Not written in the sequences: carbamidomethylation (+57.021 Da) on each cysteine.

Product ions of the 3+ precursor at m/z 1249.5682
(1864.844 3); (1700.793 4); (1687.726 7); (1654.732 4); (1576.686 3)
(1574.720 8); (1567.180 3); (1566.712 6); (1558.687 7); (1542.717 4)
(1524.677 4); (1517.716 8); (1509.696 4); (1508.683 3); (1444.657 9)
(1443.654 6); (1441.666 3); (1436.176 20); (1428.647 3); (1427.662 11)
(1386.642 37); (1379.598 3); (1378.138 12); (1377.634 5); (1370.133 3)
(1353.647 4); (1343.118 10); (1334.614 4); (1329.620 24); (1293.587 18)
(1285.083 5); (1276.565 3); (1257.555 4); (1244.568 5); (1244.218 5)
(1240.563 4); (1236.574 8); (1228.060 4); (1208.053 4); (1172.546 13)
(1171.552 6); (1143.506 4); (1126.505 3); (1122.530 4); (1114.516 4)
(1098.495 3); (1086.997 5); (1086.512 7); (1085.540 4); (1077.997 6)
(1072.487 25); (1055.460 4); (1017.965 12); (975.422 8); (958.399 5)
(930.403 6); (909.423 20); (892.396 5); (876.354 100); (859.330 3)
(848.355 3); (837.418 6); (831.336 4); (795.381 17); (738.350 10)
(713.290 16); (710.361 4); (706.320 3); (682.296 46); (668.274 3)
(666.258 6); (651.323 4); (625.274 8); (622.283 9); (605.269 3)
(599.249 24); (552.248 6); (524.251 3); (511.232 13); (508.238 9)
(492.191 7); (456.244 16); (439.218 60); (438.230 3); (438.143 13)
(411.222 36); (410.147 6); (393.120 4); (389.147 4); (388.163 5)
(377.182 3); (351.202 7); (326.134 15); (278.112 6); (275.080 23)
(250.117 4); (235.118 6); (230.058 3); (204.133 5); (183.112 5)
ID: [Gln->pyro-Glu]-QVDLCNYVSVNGATAHPHIENDGTVYNIGNCFGK 99%
Modified residues: cyclisation to pyroglutamate on the N-terminus | Precursor error: -1.6 ppm | Cleavages seen: 25 of 33 | From protein: Retinoid isomerohydrolase (RPE65, Q16518) | Position in protein: 165-198 | Order not shown by the fragments: Q1-D3, T14-H16, P17-I19, G23-T24, G33-K34
Explained peaks:
y2+	204.133
y3+	351.202
y4+	511.232
y5+	625.274
y6+	682.296
y7+	795.381
y8+	909.423
y9+	1072.487
y10+	1171.552
y12+	1329.620
y13+	1444.657
y14+	1558.687
y15+	1687.726
y18++	1017.965
y21++	1172.546
y22++	1208.053
y23++	1236.574
y24++	1293.587
y25++	1343.118
y26++	1386.642
y27++	1436.176
y28++	1517.716
y29++	1574.720
y30++	1654.732
b3+	326.134
b4+	439.218
b5+	599.249
b6+	713.290
b7+	876.354
b8+	975.422
y8-NH3+	892.396
y9-NH3+	1055.460
y19-NH3++	1077.997
y23-NH3++	1228.060
y24-NH3++	1285.083
y25-NH3++	1334.614
y26-H2O++	1377.634
y26-NH3++	1378.138
y27-NH3++	1427.662
y28-H2O++	1508.683
b7-NH3+	859.330
b8-NH3+	958.399
b10-H2O+	1143.506
b11-H2O+	1257.555
b28-NH3++	1524.677
a2+	183.112
a4+	411.222
a7+	848.355
int(HP)	235.118
int(NY-CO)	250.117
int(CN)	275.080
int(NY)	278.112
int(NYV)	377.182
int(LCN)	388.163
int(DLC)	389.147
int(CNY)	438.143

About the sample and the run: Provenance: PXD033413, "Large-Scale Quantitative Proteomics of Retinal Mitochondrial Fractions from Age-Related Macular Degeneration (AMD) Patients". organism=Homo sapiens. The sample: material: retinal pigment epithelium, organelle-enriched fraction; clinical group: no AMD (Minnesota Grading System stage 1). The enzyme used for digestion was trypsin. The instrument was Orbitrap Fusion Lumos.